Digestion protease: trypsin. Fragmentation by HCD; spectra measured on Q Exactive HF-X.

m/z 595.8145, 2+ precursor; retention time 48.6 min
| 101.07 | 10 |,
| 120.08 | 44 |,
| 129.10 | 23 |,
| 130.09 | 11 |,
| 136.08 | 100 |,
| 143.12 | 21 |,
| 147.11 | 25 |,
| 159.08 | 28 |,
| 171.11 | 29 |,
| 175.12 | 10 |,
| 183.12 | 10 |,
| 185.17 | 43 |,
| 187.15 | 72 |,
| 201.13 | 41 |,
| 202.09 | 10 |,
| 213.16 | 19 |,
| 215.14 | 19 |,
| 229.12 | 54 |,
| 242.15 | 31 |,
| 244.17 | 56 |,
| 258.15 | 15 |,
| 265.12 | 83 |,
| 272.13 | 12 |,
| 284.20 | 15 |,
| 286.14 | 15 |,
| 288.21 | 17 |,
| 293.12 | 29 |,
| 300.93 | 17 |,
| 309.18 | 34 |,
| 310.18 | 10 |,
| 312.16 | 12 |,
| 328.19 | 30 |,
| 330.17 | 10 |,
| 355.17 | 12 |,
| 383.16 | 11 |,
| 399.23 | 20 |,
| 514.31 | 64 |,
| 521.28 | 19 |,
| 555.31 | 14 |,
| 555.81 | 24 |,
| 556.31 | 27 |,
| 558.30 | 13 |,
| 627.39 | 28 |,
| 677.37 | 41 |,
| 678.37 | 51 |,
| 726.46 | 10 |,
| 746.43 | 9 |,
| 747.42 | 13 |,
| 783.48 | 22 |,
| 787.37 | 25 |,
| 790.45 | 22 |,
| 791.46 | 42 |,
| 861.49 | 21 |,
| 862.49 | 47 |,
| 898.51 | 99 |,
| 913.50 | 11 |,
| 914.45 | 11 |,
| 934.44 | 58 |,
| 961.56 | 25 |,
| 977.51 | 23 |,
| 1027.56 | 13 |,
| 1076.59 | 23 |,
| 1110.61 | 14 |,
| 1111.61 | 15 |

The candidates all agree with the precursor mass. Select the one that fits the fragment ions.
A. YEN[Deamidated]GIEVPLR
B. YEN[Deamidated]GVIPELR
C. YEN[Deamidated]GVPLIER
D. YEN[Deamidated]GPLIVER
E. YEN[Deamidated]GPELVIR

Answer: B (YEN[Deamidated]GVIPELR). b and y ions matched in the spectrum: 7 for A, 9 for B, 7 for C, 6 for D and 7 for E.

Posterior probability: 99%
Annotated peaks:
mz,ion
136.08,Y immonium
898.51,y8
265.12,a2
514.31,y4
293.12,b2
627.39,y5
783.48,y7
288.21,y2
1027.56,y9
272.13,int. N[Deamidated]GV
726.46,y6
175.12,y1